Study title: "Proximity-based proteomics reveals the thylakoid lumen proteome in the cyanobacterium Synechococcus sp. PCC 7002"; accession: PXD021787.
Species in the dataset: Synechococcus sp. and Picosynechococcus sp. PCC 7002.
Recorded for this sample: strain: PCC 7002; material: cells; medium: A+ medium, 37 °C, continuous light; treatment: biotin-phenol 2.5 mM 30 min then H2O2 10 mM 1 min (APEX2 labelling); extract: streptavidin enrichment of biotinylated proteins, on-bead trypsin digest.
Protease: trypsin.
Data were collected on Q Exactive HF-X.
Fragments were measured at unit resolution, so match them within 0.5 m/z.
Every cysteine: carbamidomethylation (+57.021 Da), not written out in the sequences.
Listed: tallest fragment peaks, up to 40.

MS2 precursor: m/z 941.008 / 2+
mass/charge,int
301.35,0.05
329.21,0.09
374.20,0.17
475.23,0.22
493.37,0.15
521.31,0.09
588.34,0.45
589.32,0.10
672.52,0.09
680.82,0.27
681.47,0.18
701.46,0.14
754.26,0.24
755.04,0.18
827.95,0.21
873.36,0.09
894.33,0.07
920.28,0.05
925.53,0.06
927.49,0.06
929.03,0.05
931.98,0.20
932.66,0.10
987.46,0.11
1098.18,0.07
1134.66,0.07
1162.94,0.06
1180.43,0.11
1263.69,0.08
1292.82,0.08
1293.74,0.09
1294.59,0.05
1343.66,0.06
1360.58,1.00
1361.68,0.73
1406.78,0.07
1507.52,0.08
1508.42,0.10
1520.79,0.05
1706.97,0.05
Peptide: ILFFPEFNTAILNWR (confidence 0.99)
Modifications: none | Formula: C93H133N21O21 | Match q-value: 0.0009 | Source protein: Nitrate/nitrite transporter NrtP (nrtP, B1XLL7) | Residues: 180-194 | Residues whose order the peaks leave open: T9-A10
Peak labels:
b3 374.20
y3 475.23
a4 493.37
b4 521.31
y4 588.34
y4+i 589.32
y11^2 680.82
y5 701.46
y12^2 or y6-H2O 754.26
y13^2 827.95
y7 873.36
b7 894.33
p-H2O^2 931.98
y8 987.46
y9 1134.66
b10 1180.43
y10 1263.69
b11 1293.74
b11+i 1294.59
y11-NH3 1343.66
y11 1360.58
y11+i 1361.68
b12 1406.78
y12 1507.52
b13 1520.79
b14 1706.97